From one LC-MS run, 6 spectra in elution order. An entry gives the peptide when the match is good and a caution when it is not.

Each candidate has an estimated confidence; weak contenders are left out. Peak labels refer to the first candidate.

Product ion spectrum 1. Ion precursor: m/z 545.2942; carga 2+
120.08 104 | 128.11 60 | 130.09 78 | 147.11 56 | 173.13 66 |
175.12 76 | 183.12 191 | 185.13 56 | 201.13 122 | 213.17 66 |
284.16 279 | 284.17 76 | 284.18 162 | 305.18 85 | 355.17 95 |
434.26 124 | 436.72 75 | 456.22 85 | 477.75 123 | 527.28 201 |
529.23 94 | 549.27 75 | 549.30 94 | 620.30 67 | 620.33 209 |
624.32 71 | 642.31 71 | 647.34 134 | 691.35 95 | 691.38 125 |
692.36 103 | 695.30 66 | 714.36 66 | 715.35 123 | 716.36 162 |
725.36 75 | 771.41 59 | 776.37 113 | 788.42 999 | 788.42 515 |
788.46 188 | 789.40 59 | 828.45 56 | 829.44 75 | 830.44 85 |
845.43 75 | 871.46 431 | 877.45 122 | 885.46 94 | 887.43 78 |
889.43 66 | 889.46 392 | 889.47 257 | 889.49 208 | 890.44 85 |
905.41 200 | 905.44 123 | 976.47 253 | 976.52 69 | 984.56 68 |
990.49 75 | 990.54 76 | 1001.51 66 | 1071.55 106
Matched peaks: no ion series assigned
Putative peptide: no confident match

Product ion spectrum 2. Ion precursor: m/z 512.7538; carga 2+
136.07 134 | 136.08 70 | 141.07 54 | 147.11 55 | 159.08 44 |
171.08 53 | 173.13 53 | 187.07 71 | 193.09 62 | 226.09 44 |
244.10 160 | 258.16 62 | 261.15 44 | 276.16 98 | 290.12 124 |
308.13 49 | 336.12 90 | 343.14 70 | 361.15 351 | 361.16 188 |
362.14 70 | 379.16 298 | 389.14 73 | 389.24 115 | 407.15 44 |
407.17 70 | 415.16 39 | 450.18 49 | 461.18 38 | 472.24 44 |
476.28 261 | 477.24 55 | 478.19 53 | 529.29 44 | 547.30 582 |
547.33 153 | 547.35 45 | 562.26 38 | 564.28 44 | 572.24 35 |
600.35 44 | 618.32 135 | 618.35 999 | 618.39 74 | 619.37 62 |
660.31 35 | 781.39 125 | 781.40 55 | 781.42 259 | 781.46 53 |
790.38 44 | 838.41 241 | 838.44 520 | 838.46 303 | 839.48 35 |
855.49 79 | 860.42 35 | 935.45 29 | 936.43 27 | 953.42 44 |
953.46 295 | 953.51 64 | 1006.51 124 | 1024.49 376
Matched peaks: no ion series assigned
Putative peptide: none found

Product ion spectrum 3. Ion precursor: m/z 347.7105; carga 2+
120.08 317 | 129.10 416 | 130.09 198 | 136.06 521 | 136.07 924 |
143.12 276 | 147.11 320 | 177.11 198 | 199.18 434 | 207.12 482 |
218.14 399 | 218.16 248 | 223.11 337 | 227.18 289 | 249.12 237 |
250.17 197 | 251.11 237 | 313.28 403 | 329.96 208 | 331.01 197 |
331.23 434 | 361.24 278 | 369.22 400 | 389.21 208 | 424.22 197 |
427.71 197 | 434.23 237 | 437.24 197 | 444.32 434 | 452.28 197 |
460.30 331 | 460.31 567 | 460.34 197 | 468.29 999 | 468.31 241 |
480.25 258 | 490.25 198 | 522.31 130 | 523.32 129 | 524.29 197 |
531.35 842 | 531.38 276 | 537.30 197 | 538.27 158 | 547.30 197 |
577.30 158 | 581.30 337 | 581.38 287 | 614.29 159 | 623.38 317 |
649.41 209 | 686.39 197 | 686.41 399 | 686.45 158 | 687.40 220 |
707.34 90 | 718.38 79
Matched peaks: no ion series assigned
Putative peptide: no reliable match

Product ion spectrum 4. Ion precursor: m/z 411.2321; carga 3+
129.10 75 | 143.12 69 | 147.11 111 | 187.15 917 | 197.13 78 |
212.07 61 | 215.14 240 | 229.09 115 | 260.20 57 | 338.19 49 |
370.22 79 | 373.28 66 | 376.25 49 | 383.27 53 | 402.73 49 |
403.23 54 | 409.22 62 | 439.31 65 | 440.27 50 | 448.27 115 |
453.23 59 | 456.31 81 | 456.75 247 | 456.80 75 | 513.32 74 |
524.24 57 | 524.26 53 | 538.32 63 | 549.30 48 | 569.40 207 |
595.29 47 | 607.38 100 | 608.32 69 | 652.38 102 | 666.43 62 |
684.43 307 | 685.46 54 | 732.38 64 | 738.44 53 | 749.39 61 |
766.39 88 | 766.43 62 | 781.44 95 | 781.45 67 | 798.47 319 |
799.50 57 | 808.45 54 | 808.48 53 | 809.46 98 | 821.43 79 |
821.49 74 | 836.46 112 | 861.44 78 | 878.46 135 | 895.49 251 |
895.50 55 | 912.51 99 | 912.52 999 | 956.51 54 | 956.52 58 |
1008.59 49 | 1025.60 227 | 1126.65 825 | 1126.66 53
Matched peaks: no ion series assigned
Putative peptide: unassigned

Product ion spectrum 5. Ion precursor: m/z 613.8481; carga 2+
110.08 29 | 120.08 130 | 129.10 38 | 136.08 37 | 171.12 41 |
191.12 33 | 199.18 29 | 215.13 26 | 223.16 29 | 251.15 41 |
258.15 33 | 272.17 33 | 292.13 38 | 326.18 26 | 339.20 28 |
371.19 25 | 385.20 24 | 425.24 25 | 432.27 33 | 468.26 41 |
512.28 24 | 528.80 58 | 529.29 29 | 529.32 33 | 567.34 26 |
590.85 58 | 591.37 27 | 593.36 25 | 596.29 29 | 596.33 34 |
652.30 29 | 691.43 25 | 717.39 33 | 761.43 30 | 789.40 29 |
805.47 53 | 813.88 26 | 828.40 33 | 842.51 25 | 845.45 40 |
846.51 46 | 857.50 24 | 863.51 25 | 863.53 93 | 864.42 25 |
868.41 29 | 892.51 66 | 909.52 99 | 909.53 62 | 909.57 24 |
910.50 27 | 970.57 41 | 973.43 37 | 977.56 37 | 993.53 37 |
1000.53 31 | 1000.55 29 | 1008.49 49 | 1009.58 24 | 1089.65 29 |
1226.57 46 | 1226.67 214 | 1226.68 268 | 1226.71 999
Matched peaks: 120.08 = immonium F, 251.15 = b2, 892.51 = b8, 1089.65 = y10, 1226.68 = prec
Putative peptide: HLFNGPILSTK
Posterior probability: 25%

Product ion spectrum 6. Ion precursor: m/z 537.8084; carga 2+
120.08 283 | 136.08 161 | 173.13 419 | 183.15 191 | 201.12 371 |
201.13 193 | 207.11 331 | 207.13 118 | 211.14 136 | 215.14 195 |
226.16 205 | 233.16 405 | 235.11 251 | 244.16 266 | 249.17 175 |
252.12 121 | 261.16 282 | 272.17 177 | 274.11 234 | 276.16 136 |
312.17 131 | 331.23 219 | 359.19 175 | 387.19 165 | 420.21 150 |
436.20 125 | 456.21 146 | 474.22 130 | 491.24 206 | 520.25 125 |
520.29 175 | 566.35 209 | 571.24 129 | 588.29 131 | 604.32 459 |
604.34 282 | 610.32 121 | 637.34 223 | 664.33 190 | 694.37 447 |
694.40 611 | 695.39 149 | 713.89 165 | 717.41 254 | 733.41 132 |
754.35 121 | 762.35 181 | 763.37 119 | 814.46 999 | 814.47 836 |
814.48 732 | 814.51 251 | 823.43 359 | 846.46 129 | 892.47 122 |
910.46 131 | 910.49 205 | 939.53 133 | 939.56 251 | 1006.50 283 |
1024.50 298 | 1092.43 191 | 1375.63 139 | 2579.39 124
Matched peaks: 120.08 = immonium F, 233.16 = a2, 261.16 = b2, 420.21 = y4, 474.22 = y5-NH3, 491.24 = y5, 604.32 = y6, 717.41 = y7, 814.47 = y8, 910.49 = b9-H2O
Putative peptide: FIPLLASGEK
Posterior probability: 75%

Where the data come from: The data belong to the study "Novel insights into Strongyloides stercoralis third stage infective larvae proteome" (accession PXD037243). Source organism: Strongyloides stercoralis. Recorded for this sample: material: infective third-stage larvae (iL3); time: 3 days agar plate culture; extract: RapiGest SF in TEAB lysate, tryptic digest. The digest was prepared with trypsin. Spectrometer: TripleTOF 5600.